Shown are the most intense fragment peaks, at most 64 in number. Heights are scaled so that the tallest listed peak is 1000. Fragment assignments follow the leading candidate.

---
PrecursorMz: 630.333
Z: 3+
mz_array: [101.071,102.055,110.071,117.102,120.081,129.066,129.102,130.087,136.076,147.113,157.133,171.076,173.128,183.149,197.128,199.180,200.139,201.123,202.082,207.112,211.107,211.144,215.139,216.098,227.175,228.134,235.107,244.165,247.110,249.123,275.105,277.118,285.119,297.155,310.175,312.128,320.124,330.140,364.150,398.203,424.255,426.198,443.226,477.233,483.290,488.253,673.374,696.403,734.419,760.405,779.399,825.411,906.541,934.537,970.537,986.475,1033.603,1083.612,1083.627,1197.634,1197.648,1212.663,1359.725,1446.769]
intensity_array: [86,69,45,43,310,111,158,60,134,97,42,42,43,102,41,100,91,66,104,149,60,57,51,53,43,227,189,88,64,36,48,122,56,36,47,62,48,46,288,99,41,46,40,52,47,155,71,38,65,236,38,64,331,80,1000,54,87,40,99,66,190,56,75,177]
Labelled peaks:
y1 +K: 147.113
y2 +P: 244.165
y4 +PM[+15.9949]: 488.253
y6 +GK: 673.374
y7 +S: 760.405
y9 +PL: 970.537
y10 +L: 1083.627
y11 +E: 1212.663
y12 +F: 1359.725
y13 +S: 1446.769
b2 +AG: 129.066
b3 +S: 216.098
b4 +N: 330.140
b5 +L: 443.226
y1-H2O: 129.102
y1-NH3: 130.087
y4-CH4SO: 424.255
y7-CH4SO: 696.403
y9-CH4SO: 906.541
b4-H2O: 312.128
b5-NH3: 426.198
a2: 101.071
int LS-CO: 173.128
int LP-CO: 183.149
int NL-CO: 200.139
int LS: 201.123
int SN: 202.082
int SF-CO: 207.112
int LP: 211.144
int NL: 228.134
int SF: 235.107
int FE-CO: 249.123
int FE: 277.118
int SFE: 364.150
int LSFE: 477.233
int PLSGK: 483.290
immonium E: 102.055
immonium F: 120.081
Suggested sequence: AGSNLSFELPLSGKPM[+15.9949]PK - 0.99
Modified residues: oxidation on M16; Theoretical neutral mass: 1887.9764 Da; Share of listed intensity explained: 75%; Cleavages seen: 13 of 17; Observed mass: 1887.977 Da

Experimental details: Sample species: Danio rerio. Sample conditions: material: larval heads. Enzyme: trypsin. MS/MS acquired on Q Exactive. Processing: isotope clusters collapsed and converted to charge 1; other peaks left as measured.